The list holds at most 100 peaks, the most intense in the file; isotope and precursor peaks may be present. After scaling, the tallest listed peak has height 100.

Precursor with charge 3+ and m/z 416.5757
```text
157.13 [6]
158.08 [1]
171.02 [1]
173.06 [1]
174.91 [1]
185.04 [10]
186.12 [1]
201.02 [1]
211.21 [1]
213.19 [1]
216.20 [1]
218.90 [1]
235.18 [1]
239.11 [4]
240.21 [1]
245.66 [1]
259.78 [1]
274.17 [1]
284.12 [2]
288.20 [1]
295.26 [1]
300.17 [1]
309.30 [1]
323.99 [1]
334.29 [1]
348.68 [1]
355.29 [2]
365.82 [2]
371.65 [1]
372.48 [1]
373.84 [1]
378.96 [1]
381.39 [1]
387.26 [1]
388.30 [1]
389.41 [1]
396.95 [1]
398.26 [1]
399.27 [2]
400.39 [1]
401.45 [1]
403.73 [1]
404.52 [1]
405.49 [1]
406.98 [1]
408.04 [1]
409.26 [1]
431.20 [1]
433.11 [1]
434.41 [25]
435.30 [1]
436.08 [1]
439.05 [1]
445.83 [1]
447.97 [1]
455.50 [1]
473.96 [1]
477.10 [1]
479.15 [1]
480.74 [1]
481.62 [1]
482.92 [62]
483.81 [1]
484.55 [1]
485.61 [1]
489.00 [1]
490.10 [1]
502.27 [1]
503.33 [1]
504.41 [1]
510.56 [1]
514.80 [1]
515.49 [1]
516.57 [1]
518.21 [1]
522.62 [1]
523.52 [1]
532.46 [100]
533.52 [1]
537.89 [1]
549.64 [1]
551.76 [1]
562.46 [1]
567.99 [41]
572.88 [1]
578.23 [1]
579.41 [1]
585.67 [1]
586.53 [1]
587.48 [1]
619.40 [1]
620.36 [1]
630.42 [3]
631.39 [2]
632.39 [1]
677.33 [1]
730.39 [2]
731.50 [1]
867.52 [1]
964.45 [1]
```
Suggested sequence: LAVPHVEDIVR
Confidence: 0.99
Alternative assignments: -
Molecular formula: C56H94N16O16 | Calculated monoisotopic mass: 1246.7034 Da | Precursor mass error: +1.5 ppm | Share of listed intensity explained: 80% | Backbone bonds with an ion: 4 of 10 | Measured neutral mass: 1246.705 Da
Labelled peaks: 185.04 -> b2, 355.29 -> y9³⁺, 434.41 -> y7²⁺, 482.92 -> y8²⁺, 532.46 -> y9²⁺, 567.99 -> y10²⁺

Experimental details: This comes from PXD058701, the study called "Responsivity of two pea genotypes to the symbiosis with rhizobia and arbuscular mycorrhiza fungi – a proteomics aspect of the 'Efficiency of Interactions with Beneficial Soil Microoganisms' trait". Sample from Lathyrus oleraceus. Experimental condition: strain: k-3358 (low responsive); material: root; treatment: non-inoculated control; time: 4 weeks growth; medium: non-sterile soil. Digestion enzyme: trypsin. MS instrument: LTQ Orbitrap | fragmentation: CID. Expect fragment mass errors of up to 0.5 m/z.